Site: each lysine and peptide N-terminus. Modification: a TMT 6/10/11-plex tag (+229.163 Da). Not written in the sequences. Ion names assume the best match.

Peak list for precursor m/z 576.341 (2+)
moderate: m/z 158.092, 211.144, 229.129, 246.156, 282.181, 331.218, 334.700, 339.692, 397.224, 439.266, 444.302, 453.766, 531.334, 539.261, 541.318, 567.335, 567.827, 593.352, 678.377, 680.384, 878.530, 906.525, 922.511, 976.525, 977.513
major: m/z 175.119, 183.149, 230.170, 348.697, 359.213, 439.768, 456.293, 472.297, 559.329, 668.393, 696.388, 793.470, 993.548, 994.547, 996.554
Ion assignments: 696.39 (b4) | 559.33 (b3) | 175.12 (y1) | 359.21 (b1) | 230.17 (whole tag) | 668.39 (a4) | 456.29 (y4) | 793.47 (y7) | 348.70 (b4^2+) | 183.15 (internal-PI-CO) | 472.30 (b2) | 439.27 (y4-NH3) | 331.22 (a1) | 680.38 (y6) | 678.38 (b4-H2O) | 211.14 (internal-PI) | 593.35 (y5) | 541.32 (b3-H2O) | 229.13 (y2-NH3) | 453.77 (b6^2+) | 282.18 (internal-PIA) | 246.16 (y2) | 906.53 (b6) | 158.09 (y1-NH3) | 339.69 (b4-H2O^2+) | 567.83 (prec-NH3^2+) | 444.30 (a2) | 567.34 (prec-H2O^2+) | 878.53 (a6) | 531.33 (a3) | 397.22 (b5^2+)
Best candidate: ELSHPIAR, very high
Formula: C48[13C]4H87N14[15N]O14; Theoretical neutral mass: 1150.6661 Da; Matched intensity: 73%; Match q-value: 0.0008; Protein match: GM14349p (anon-WO0153538.36, Q9VAC1); Position in protein: 37-44; Species: Drosophila melanogaster; Precursor neutral mass: 1150.667 Da; Residues the ladder does not order: none

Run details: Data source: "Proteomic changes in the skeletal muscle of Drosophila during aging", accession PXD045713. Species sampled: Drosophila melanogaster. Enzymatic digestion was performed using trypsin. For these measurements the instrument was Orbitrap Fusion and fragmentation was done by HCD.